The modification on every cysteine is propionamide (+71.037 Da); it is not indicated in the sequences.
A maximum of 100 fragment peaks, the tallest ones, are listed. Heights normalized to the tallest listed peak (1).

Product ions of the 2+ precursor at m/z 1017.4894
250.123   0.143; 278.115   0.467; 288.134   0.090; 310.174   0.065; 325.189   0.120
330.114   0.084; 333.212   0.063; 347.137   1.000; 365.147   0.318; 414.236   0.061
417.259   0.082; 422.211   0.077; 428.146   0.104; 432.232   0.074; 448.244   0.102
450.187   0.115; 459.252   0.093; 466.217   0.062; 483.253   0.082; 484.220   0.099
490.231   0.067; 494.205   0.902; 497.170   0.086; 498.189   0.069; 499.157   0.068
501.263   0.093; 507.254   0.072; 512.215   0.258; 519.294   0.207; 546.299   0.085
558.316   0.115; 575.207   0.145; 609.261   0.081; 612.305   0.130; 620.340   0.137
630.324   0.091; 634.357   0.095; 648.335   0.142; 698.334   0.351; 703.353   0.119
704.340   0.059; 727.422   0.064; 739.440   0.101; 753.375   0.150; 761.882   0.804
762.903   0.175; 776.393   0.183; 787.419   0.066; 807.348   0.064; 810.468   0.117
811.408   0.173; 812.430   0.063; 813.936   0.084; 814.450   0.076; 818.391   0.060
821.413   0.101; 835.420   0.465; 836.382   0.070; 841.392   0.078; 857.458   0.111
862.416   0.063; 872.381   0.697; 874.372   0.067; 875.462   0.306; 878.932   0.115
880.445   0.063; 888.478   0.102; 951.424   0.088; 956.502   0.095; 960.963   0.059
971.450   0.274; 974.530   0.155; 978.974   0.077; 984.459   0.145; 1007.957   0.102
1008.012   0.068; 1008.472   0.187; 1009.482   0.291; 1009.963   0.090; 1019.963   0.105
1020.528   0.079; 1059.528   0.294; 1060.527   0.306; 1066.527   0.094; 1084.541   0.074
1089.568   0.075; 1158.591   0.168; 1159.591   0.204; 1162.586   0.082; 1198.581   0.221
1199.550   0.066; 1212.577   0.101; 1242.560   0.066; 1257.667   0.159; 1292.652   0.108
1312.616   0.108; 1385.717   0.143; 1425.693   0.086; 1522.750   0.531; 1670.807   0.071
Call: NYSFPLNNLVCSYDSVK 99%
Elemental formula: C91H136N22O29S; Calculated monoisotopic mass: 2032.9564 Da; Precursor mass error: +3.8 ppm; Intensity explained: 50%; Bonds covered: 12 of 16; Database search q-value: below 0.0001; Taxon: Homo sapiens; Stretches of unproven order: N1-Y2, S12-Y13, S15-K17
Fragment matches: 250.123 -> a2 | 278.115 -> b2 | 325.189 -> int(PLN) | 333.212 -> y3 | 347.137 -> b3-18 | 365.147 -> b3 | 448.244 -> y4 | 484.220 -> a4 | 494.205 -> b4-18 | 512.215 -> b4 | 609.261 -> b5 | 698.334 -> y6 | 704.340 -> b6-18 | 753.375 -> y13-17^2+ | 761.882 -> y13^2+ | 818.391 -> b7-18 | 835.420 -> y14^2+ | 836.382 -> b7 | 872.381 -> y7 | 878.932 -> y15^2+ | 971.450 -> y8 | 1008.472 -> precursor-18^2+ | 1066.527 -> y9-18 | 1084.541 -> y9 | 1162.586 -> b10 | 1198.581 -> y10 | 1312.616 -> y11 | 1425.693 -> y12 | 1522.750 -> y13

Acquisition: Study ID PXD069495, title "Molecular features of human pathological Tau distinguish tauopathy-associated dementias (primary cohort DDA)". Sampled organism(s): Homo sapiens. Recorded for this sample: material: cerebral cortex; clinical group: chronic traumatic encephalopathy; extract: sarkosyl-insoluble fraction. The peptides result from digestion with trypsin. Tandem mass spectra were obtained on timsTOF Pro.